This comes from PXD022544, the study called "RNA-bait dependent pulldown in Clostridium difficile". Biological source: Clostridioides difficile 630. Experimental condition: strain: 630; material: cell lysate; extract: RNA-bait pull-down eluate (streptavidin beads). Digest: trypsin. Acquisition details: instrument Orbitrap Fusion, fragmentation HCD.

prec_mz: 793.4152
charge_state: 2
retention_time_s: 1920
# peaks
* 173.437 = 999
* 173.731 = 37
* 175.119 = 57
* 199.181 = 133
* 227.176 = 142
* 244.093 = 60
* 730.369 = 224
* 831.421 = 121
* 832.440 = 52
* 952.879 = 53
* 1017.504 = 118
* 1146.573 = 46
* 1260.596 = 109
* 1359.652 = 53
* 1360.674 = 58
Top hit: ILVNEWTPEDITR
How sure: 0.99
Modifications: none
Elemental formula: C71H112N18O23
Monoisotopic mass: 1584.8148 Da
Share of listed intensity explained: 45%
Bonds covered: 6 of 12
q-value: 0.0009
Protein: DNA topoisomerase (CD630_24040, Q181Z2)
Taxon: Clostridioides difficile
Neutral mass: 1584.816 Da
Ion assignments: 730.369 y6 | 227.176 b2 | 199.181 a2 | 831.421 y7 | 1017.504 y8 | 1260.596 y10 | 244.093 int NE | 175.119 y1 | 1359.652 y11